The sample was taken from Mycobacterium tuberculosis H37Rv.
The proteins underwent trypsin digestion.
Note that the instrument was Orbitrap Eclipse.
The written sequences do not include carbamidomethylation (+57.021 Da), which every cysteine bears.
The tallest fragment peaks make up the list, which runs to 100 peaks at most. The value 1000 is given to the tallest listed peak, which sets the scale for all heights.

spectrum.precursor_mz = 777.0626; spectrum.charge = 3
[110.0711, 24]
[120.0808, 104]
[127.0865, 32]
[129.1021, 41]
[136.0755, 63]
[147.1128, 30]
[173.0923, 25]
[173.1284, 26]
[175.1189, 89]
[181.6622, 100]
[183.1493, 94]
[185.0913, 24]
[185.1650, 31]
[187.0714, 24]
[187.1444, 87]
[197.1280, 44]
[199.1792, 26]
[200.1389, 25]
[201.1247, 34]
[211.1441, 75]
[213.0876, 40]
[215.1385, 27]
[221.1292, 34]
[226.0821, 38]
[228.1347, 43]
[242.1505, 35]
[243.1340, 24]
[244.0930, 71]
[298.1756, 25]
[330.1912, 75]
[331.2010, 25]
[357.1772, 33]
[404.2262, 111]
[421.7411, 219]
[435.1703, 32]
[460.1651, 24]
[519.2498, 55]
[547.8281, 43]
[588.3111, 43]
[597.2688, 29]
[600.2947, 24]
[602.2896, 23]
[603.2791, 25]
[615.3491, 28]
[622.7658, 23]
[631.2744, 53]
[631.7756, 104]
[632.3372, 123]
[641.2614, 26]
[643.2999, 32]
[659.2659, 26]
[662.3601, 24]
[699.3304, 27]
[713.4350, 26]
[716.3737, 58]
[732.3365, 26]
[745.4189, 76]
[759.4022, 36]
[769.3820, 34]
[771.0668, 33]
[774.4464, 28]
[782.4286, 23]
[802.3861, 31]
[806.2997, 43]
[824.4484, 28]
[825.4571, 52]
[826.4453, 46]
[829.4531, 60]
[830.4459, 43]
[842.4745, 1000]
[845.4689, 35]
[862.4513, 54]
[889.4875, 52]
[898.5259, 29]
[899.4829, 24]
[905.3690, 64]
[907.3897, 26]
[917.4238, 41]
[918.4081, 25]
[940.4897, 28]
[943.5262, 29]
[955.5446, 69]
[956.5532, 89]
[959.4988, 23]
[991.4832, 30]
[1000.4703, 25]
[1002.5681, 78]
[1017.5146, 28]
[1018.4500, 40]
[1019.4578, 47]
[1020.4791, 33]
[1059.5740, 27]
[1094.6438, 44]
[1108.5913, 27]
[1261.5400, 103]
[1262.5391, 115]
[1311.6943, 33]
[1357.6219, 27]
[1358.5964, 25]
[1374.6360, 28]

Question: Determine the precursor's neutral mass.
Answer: Applying (m/z − 1.00728) × 3 yields 2328.166 Da.

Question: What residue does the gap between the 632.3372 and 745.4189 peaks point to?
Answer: The gap amounts to 113.0817; the matching residue is leucine or isoleucine (L/I) at residue mass 113.0841.

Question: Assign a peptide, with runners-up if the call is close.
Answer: ASGEDAGAM[+15.9949]VLNELIPLLDTQR
P(correct): 99%

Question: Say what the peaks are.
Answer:
- 175.1189: y1
- 183.1493: internal-IP-CO
- 187.0714: internal-GE
- 200.1389: internal-LN-CO
- 211.1441: internal-IP
- 215.1385: internal-EL-CO
- 226.0821: internal-NE-H2O
- 228.1347: internal-LN
- 243.1340: internal-EL
- 244.0930: internal-NE
- 357.1772: internal-LNE
- 404.2262: y3
- 421.7411: y7++
- 460.1651: b5
- 519.2498: y4
- 632.3372: y5
- 641.2614: b8-H2O
- 659.2659: b8
- 745.4189: y6
- 771.0668: precursor-H2O+++
- 806.2997: b9
- 825.4571: y7-NH3
- 842.4745: y7
- 905.3690: b10
- 1018.4500: b11
- 1019.4578: b11 isotope
- 1261.5400: b13
- 1262.5391: b13 isotope
- 1374.6360: b14

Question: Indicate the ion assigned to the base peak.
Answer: The ion observed at m/z 842.4745 is y7. It represents the last 7 residues (PLLDTQR), charge 1+.